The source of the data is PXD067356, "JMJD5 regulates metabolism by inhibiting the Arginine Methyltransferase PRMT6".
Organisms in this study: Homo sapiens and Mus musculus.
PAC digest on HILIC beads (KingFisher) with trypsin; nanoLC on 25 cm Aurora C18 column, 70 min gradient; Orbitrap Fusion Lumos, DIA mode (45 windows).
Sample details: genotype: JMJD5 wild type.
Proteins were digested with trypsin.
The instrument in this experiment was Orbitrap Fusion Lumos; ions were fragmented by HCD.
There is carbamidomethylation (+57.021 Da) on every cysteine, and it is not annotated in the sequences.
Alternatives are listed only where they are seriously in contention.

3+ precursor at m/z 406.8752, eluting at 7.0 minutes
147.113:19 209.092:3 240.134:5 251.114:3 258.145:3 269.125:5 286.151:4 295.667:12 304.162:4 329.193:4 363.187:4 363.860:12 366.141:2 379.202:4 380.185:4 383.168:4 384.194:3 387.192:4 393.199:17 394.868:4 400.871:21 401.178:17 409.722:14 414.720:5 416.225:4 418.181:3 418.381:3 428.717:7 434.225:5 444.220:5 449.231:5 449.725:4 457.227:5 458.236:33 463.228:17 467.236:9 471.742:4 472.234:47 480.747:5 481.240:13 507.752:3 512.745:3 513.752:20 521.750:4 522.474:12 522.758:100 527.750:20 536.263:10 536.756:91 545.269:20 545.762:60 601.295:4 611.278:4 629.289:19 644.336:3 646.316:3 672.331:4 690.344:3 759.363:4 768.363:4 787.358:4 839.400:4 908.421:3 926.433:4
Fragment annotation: y1 at 147.113 | y3 at 363.187 | y4 at 434.225 | y5++ at 295.667 | y7++ at 409.722 | y8++ at 467.236 | y9+++ at 363.860 | b2 at 286.151 | b3 at 401.178 | b5 at 629.289 | b6++ at 393.199 | b7++ at 428.717 | b8++ at 472.234 | b9++ at 536.756 | y2-H2O at 258.145 | b2-NH3 at 269.125 | b3-H2O at 383.168 | b5-H2O at 611.278 | b6-NH3 at 768.363 | b6-H2O++ at 384.194 | b7-NH3 at 839.400 | b8-NH3 at 926.433 | b8-H2O++ at 463.228 | b9-H2O++ at 527.750 | a5 at 601.295 | precursor-H2O+++ at 400.871 | internal-RASE at 444.220
ID: ERDLDRASEK
Reliability: very high
Modified residues: none; Error: +3.1 ppm; Share of listed intensity explained: 50%; Backbone bonds with an ion: 8 of 9; Taxon: Homo sapiens; Measured neutral mass: 1217.604 Da; Residues whose order the peaks leave open: L4-D5